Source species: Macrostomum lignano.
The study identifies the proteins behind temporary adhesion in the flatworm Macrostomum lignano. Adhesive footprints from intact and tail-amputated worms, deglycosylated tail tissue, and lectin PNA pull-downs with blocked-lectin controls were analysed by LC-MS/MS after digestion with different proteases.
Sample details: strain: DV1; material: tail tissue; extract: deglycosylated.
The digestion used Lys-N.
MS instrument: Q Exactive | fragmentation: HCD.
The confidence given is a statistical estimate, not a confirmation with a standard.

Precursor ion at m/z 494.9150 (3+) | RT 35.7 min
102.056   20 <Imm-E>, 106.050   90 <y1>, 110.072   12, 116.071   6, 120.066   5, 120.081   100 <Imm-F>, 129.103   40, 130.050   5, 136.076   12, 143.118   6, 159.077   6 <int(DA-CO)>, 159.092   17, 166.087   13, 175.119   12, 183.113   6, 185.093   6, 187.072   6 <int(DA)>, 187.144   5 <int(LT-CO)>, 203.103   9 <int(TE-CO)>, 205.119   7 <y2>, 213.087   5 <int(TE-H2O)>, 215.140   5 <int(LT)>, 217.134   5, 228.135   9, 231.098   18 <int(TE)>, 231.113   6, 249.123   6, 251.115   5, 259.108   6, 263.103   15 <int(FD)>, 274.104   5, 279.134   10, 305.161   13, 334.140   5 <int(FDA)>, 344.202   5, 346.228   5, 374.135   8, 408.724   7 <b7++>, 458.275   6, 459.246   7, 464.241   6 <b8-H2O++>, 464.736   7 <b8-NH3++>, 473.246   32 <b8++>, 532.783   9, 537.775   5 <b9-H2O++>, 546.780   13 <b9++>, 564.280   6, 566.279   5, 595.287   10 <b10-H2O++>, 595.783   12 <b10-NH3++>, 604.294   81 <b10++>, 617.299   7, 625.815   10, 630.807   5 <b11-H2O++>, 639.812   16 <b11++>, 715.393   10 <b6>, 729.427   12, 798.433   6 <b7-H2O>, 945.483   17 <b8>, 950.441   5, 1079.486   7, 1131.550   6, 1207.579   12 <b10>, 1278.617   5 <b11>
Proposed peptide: KERMGLTEFDAVS [99%]
Monoisotopic mass: 1481.7184 Da
Intensity explained: 64%
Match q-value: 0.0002
Neutral mass: 1481.723 Da